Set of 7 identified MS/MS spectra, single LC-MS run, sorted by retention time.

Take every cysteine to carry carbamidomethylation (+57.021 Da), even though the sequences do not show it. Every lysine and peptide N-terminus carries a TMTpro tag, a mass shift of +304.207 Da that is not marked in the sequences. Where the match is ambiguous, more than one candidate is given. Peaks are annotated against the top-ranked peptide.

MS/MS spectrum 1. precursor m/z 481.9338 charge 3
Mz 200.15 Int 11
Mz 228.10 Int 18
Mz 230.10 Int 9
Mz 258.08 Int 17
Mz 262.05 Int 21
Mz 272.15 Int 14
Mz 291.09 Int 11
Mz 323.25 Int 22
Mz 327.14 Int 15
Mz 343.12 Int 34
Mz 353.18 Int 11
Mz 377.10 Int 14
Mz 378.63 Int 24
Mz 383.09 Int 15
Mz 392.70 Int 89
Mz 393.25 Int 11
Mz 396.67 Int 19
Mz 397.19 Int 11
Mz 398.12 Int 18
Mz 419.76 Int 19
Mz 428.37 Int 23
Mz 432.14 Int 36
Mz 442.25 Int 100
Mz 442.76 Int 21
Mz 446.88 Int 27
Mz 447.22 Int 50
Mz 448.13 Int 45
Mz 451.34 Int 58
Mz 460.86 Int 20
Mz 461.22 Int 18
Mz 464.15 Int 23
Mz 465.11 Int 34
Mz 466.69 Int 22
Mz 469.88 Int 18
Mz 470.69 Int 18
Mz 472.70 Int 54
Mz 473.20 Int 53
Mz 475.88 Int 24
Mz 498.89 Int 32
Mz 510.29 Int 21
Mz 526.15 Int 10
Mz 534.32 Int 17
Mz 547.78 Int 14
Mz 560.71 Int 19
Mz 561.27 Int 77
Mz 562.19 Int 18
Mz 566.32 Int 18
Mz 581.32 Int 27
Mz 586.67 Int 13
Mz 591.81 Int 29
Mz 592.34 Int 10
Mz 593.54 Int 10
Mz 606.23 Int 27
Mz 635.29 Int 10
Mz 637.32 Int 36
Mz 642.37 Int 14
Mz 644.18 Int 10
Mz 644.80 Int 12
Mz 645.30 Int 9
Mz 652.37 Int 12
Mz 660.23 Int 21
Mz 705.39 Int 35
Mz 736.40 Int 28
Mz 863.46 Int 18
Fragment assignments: {"y2": 262.05, "b4^2": 343.12, "y3": 377.10, "b5^2": 392.70, "b1 or b6^2": 442.25, "y9^2": 473.20, "b7^2": 498.89, "b8^2": 534.32, "y5": 561.27, "y5+i": 562.19, "b9^2": 591.81, "b10^2": 635.29, "y6": 660.23}
Peptide matches:
1. HGADVVLAN[Deamidated]SR (secure, 98%)
Molecular formula: C55[13C]7H103N17[15N]2O20; Theoretical neutral mass: 1442.7802 Da; Cleavages seen: 8 of 10; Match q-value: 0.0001

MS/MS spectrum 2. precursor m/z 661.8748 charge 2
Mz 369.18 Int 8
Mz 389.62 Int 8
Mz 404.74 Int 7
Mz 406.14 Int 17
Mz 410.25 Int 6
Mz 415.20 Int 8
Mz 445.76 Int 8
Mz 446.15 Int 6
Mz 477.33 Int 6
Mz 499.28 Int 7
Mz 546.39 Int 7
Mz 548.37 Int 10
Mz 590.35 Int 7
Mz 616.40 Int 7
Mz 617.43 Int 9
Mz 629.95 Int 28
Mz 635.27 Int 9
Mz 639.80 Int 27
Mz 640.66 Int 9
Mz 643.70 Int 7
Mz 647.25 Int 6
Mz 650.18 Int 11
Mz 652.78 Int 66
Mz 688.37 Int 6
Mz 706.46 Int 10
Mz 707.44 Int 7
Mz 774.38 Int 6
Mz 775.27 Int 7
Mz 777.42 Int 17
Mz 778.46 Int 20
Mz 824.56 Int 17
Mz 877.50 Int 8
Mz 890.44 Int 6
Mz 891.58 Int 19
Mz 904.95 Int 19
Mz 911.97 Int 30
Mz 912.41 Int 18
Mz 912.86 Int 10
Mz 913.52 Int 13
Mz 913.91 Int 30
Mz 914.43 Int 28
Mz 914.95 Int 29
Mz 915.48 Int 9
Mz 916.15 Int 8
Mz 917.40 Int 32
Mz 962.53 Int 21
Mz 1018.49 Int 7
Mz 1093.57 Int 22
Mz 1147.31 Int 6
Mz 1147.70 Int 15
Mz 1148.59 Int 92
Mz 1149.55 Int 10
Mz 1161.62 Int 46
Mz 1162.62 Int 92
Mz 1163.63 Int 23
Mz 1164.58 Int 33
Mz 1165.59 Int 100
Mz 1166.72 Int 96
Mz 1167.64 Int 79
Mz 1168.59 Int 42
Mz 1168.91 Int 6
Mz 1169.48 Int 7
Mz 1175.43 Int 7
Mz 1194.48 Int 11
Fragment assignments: {"b1": 406.14, "y4-NH3": 415.20, "b2": 477.33, "b3": 548.37, "y6": 616.40, "b4-H2O": 617.43, "b4": 635.27, "precursor-H2O^2": 652.78, "b5-H2O": 688.37, "b5": 706.46, "y8": 774.38, "b6": 777.42, "b7": 890.44, "b10": 1147.70}
Peptide matches:
1. TAASAALAADR isolated at M+1 (probable, 90%)
Molecular formula: C49[13C]7H97N15[15N]2O19; Theoretical neutral mass: 1320.7322 Da; Cleavages seen: 8 of 10; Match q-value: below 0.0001

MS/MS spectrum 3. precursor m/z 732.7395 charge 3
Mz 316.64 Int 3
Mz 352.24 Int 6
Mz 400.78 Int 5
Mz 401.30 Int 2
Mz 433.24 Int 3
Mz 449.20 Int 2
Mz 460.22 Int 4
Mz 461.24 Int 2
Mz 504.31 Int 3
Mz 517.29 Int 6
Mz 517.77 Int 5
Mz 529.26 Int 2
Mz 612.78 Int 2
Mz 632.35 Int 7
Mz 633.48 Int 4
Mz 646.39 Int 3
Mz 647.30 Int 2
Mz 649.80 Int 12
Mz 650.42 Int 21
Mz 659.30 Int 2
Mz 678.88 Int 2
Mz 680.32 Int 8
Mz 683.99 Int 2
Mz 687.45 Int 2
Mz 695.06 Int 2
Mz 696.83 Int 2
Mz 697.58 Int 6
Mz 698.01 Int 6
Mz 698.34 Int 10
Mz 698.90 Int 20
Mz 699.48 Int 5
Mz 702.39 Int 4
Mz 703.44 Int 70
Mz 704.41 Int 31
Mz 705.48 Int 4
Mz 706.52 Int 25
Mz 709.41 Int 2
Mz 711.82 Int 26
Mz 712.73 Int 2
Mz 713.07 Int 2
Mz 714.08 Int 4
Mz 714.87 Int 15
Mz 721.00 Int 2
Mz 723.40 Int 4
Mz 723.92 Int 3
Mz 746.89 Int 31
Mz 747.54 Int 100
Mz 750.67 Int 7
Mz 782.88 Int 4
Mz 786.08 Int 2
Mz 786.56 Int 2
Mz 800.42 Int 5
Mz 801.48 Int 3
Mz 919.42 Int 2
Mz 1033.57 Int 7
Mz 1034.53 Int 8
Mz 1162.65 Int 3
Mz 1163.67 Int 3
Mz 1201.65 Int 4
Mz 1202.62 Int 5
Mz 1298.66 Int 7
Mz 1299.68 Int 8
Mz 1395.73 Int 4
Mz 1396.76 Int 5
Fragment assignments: {"b2": 433.24, "b3": 504.31, "y11^2": 517.29, "y5": 529.26, "b4": 632.35, "b4+i": 633.48, "y14^2 or b12-H2O^2": 649.80, "y15^2": 698.34, "b5": 703.44, "b5+i": 704.41, "y16^2": 746.89, "b6": 800.42, "b6+i": 801.48, "y11": 1033.57, "b10": 1162.65, "b10+i": 1163.67, "y13": 1201.65, "b12-NH3": 1299.68, "y15": 1395.73}
Peptide matches:
1. GAAQAPPPPAPGAAAHGLSPR isolated at M+1 (secure, 99%)
Molecular formula: C91[13C]7H156N28[15N]2O27; Theoretical neutral mass: 2194.1932 Da; Cleavages seen: 8 of 20; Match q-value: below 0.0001

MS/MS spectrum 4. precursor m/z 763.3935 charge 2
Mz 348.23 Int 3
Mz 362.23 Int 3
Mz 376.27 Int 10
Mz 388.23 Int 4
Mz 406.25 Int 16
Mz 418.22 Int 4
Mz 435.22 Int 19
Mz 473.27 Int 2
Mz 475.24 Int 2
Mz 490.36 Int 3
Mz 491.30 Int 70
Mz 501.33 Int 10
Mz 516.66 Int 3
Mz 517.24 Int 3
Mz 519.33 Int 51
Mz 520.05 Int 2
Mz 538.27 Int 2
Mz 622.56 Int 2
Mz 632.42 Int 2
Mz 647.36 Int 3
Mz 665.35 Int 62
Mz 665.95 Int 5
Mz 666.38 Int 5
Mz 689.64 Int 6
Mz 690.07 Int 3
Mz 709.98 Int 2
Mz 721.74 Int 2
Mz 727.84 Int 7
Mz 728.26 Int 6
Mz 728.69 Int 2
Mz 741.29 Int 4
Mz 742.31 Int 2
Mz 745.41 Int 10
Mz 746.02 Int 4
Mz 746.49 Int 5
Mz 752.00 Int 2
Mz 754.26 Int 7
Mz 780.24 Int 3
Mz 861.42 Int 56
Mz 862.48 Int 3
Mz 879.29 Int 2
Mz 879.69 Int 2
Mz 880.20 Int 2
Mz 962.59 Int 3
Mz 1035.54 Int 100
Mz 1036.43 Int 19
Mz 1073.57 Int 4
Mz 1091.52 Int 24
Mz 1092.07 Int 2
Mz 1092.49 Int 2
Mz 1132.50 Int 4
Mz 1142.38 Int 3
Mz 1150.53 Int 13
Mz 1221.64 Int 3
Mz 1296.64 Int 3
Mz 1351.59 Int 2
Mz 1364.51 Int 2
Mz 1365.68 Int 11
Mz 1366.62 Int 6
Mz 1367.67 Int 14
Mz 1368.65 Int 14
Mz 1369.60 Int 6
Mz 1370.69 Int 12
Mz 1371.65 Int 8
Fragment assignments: {"a1": 348.23, "b1": 376.27, "y3-NH3": 418.22, "y3": 435.22, "b2-H2O": 473.27, "b2": 491.30, "y5": 665.35, "b5": 746.49, "b6": 861.42, "b7": 962.59, "y9": 1035.54, "y9+i": 1036.43, "b8-H2O": 1073.57, "b8": 1091.52, "y10-H2O": 1132.50, "y10": 1150.53, "b10": 1351.59}
Peptide matches:
1. AN[Deamidated]GVVDTEPYR (secure, 98%)
Molecular formula: C60[13C]7H105N15[15N]2O23; Theoretical neutral mass: 1524.7745 Da; Cleavages seen: 7 of 10; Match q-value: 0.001

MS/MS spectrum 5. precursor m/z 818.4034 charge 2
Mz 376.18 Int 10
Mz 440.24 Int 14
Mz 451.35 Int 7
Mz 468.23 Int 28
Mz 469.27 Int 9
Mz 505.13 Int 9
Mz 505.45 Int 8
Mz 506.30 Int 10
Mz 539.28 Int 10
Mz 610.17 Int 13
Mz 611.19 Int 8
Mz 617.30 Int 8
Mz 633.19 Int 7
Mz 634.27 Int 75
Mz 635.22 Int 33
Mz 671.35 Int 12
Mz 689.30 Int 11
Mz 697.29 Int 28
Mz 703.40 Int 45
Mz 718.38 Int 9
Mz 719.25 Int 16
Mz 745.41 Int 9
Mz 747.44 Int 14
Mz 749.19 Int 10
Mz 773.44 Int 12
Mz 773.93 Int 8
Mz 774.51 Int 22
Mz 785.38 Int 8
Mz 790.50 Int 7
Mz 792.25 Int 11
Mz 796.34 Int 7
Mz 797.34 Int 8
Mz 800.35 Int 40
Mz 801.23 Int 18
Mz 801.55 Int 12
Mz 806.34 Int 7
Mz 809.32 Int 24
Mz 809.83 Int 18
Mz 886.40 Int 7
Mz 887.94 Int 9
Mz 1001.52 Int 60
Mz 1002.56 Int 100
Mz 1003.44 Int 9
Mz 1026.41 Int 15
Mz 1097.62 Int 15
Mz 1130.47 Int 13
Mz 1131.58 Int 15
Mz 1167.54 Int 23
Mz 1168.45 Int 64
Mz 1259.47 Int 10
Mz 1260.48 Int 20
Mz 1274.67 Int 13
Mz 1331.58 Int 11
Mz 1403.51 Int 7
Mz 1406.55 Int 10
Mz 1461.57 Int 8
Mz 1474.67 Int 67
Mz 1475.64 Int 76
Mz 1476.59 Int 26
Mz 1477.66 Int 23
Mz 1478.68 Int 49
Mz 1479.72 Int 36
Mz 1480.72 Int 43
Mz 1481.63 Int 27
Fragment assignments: {"y3": 376.18, "a1": 440.24, "b1": 468.23, "b1+i": 469.27, "y4": 505.13, "b2": 539.28, "b3": 610.17, "y5-NH3": 617.30, "y5": 634.27, "y5+i": 635.22, "a4": 745.41, "y6": 749.19, "b4": 773.44, "b5": 886.40, "b6": 1001.52, "b7": 1130.47, "y10": 1167.54, "b8": 1259.47}
Peptide matches:
1. YAAYLDEENSR isolated at M+1 (secure, 99%)
Molecular formula: C65[13C]7H108N16[15N]2O25; Theoretical neutral mass: 1633.7909 Da; Cleavages seen: 8 of 10; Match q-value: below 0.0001

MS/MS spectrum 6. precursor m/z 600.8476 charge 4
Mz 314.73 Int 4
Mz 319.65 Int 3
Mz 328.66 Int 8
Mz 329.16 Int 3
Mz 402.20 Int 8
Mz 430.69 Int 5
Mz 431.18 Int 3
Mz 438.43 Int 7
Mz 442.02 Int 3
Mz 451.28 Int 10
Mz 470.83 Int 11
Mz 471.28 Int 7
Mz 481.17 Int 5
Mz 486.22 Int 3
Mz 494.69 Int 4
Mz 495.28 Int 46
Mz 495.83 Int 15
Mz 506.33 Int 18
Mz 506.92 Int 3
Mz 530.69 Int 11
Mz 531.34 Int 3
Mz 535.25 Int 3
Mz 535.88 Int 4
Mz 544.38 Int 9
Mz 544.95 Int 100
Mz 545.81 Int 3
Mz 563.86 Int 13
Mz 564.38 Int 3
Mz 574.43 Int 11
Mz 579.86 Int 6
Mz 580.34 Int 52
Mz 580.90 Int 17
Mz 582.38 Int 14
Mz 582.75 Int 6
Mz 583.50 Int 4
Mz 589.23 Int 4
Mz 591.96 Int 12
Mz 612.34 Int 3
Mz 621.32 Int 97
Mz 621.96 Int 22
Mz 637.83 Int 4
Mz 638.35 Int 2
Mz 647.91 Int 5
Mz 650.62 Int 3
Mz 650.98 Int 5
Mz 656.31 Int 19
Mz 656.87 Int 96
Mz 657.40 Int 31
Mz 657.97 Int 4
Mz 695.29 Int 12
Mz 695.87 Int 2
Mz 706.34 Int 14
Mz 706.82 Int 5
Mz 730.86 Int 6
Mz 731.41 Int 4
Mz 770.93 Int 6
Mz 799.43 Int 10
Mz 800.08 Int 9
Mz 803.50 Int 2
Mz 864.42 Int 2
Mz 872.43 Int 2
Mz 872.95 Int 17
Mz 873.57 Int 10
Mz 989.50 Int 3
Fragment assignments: {"b4^2": 402.20, "y1": 451.28, "y3^2": 470.83, "b6^2": 495.28, "y4^2": 506.33, "b7^2": 544.95, "y5^2": 563.86, "b8^2": 580.34, "y11^3": 582.38, "y6^2": 621.32, "b9^2": 637.83, "b3": 656.31, "y7^2": 656.87, "b10^2": 695.29, "y8^2": 706.34, "b11^2": 730.86, "y9^2": 770.93, "y10^2": 799.43, "b4": 803.50, "y11^2": 872.95, "b6": 989.50}
Peptide matches:
1. HTIFGEVAN[Deamidated]DAGKK (secure, 98%)
Molecular formula: C89[13C]21H177N21[15N]6O31; Theoretical neutral mass: 2399.3630 Da; Cleavages seen: 10 of 13; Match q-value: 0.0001

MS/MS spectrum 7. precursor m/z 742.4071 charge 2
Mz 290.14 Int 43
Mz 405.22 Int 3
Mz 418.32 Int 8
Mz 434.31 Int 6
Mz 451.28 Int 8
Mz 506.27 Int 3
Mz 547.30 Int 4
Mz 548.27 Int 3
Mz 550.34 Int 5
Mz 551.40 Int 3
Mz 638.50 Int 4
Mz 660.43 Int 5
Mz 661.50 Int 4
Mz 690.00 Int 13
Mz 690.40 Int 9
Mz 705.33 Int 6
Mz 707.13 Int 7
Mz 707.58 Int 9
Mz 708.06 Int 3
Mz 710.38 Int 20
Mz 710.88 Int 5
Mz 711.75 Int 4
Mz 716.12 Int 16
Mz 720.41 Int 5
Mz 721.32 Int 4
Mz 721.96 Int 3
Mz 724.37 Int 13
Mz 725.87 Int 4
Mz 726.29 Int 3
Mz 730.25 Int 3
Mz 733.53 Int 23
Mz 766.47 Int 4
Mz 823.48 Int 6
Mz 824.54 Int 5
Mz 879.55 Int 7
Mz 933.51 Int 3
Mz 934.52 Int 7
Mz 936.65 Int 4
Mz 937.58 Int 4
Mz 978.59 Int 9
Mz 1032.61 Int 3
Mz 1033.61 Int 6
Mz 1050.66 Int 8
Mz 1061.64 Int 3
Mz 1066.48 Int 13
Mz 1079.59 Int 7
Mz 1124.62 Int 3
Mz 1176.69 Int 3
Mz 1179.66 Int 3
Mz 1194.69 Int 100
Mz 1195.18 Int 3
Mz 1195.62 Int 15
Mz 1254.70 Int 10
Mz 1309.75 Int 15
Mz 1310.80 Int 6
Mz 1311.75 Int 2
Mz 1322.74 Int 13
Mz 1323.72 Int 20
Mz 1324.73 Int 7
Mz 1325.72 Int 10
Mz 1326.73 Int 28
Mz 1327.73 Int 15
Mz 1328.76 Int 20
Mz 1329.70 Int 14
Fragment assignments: {"y2": 290.14, "y3": 405.22, "b1": 418.32, "y4": 506.27, "b3": 638.50, "precursor-H2O^2": 733.53, "b4": 766.47, "b5": 879.55, "b6": 978.59, "b7-H2O": 1061.64, "y9": 1066.48, "b7": 1079.59, "b8-H2O": 1176.69, "b8": 1194.69, "b9": 1309.75, "b9+i": 1310.80}
Peptide matches:
1. LGYQIVTN[Deamidated]DR (secure, 99%)
Molecular formula: C59[13C]7H107N15[15N]2O21; Theoretical neutral mass: 1482.8003 Da; Cleavages seen: 8 of 9; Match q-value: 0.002

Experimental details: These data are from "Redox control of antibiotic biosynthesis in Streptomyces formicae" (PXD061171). The sample was prepared from Streptomyces formicae. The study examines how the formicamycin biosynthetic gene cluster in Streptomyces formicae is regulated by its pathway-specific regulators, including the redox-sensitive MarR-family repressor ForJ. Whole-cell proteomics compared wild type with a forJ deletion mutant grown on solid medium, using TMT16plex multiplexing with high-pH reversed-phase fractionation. Recorded for this sample: material: whole-cell biomass; medium: SFM agar; time: 5 days growth. Peptides were generated by digestion with trypsin. The fragmentation method was CID, and the measurements were made on Orbitrap Eclipse. MS2 resolution: low (0.5 m/z tolerance).